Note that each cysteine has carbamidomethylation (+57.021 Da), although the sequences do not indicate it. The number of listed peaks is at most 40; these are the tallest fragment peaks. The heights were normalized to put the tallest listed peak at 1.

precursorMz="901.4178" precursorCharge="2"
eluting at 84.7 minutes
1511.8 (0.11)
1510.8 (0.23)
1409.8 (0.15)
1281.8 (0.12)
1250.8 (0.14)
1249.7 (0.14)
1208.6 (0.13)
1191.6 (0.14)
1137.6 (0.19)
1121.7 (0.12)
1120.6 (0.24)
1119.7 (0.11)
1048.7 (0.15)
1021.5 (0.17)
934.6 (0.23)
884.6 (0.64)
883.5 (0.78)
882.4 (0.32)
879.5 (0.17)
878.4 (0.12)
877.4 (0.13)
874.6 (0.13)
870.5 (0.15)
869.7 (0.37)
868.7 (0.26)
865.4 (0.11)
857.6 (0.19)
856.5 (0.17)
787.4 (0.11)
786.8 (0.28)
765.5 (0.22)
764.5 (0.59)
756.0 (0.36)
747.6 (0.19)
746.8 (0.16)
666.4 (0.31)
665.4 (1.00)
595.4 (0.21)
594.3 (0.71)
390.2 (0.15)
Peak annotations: 390.2 is y3, 594.3 is y5, 595.4 is y5 13C, 665.4 is y6, 666.4 is y6 13C, 756.0 is y14²⁺, 764.5 is y7, 765.5 is y7 13C, 934.6 is y9, 1021.5 is b9-NH3, 1048.7 is y10, 1120.6 is b10-NH3, 1121.7 is b10-NH3 13C, 1137.6 is b10, 1191.6 is b11-NH3, 1208.6 is b11, 1249.7 is y12, 1250.8 is y12 13C, 1409.8 is y13, 1510.8 is y14, 1511.8 is y14 13C
Best hit: YQTCSNNGLVAGFQSR (almost certain)
Modifications: only the fixed ones
Elemental formula: C75H116N24O26S
Matched intensity: 56%
Bonds covered: 9 of 15
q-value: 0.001
Protein: Dermatopontin (DPT, Q07507)
Organism: Homo sapiens
Specificity: one end was not made by the enzyme
Order not fixed by the main ion series: Y1-Q2, S5-N6, G8-L9, G12-F13, Q14-R16

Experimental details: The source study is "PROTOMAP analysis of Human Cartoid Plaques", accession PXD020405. Biological source: Homo sapiens. Sample conditions: material: carotid atherosclerotic plaque tissue; clinical group: carotid atherosclerosis; method: SDS-PAGE in-gel tryptic digest, label-free LC-MS/MS; fraction: gel band 21. Proteolytic enzyme: trypsin. Ion dissociation was performed by CID. Fragment m/z values are accurate only to about 0.5.